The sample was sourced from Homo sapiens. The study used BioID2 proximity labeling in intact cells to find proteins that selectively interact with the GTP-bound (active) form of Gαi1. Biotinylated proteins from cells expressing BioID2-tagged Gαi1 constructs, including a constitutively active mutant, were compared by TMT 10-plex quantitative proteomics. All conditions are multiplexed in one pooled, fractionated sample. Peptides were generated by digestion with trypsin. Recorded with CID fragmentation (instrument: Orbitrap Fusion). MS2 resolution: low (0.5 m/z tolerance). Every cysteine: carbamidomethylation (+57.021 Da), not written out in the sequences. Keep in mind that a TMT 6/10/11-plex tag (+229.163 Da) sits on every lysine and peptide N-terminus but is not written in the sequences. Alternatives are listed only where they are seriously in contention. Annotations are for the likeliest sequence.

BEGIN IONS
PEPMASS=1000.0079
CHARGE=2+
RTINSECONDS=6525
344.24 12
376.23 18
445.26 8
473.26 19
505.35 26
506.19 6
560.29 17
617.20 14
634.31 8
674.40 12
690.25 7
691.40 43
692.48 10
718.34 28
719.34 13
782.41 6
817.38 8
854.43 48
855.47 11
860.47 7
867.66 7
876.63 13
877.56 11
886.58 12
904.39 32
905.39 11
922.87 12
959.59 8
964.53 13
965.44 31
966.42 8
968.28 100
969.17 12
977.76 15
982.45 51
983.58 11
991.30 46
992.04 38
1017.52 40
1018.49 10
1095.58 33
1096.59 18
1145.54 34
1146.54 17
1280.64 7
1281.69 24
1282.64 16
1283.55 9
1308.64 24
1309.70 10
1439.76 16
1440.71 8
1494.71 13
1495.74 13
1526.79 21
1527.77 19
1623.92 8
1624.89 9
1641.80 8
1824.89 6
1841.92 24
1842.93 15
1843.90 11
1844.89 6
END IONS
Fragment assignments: 376.23 [y1 +K], 505.35 [y2 +E], 634.31 [y3 +E], 691.40 [y4 +G], 854.43 [y5 +Y], 982.45 [y6 +Q], 1095.58 [y7 +I], 1281.69 [y8 +W], 1439.76 [y10 +GT], 1526.79 [y11 +S], 344.24 [b1 +N], 473.26 [b2 +E], 560.29 [b3 +S], 617.20 [b4 +G], 718.34 [b5 +T], 904.39 [b6 +W], 1017.52 [b7 +I], 1145.54 [b8 +Q], 1308.64 [b9 +Y], 1494.71 [b11 +GE], 1623.92 [b12 +E], 674.40 [y4-NH3], 964.53 [y6-H2O], 965.44 [y6-NH3], 445.26 [a2], 690.25 [a5], 1280.64 [a9], 991.30 [parent-H2O++], 506.19 [y2 13C], 692.48 [y4 13C], 719.34 [b5 13C], 855.47 [y5 13C], 905.39 [b6 13C], 966.42 [y6-NH3 13C], 983.58 [y6 13C], 1018.49 [b7 13C], 1096.59 [y7 13C], 1146.54 [b8 13C], 1282.64 [y8 13C], 1309.70 [b9 13C], 1440.71 [y10 13C], 1495.74 [b11 13C], 1527.77 [y11 13C], 1624.89 [b12 13C]
Peptide call: NESGTWIQYGEEK (prob. 0.99)
PTMs: only the fixed ones
Mass error: -4.4 ppm
Explained intensity: 72%
Bonds covered: 12 of 12
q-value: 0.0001
Species: Homo sapiens
Order not shown by the fragments: none